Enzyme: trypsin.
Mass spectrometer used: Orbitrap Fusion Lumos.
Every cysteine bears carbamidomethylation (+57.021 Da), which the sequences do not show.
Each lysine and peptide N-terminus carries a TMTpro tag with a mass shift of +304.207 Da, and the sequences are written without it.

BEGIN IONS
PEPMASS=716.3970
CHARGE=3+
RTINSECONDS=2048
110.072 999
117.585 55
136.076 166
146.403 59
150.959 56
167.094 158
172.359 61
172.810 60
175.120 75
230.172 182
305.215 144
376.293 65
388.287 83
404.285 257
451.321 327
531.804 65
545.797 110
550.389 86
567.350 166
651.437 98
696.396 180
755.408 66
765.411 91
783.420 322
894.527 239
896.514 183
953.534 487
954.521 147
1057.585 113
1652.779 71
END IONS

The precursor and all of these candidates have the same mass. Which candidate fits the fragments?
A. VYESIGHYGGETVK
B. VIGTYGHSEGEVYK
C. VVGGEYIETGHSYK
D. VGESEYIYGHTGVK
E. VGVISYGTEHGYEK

The answer is A.

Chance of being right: 99%
Fragment assignments: 110.072 (H immonium); 136.076 (Y immonium); 305.215 (whole tag); 376.293 (a1+); 404.285 (b1+); 451.321 (y1+); 545.797 (b7++); 550.389 (y2+); 567.350 (b2+); 651.437 (y3+); 696.396 (b3+); 765.411 (b4-H2O+); 783.420 (b4+); 894.527 (y6+); 896.514 (b5+); 953.534 (b6+); 1057.585 (y7+)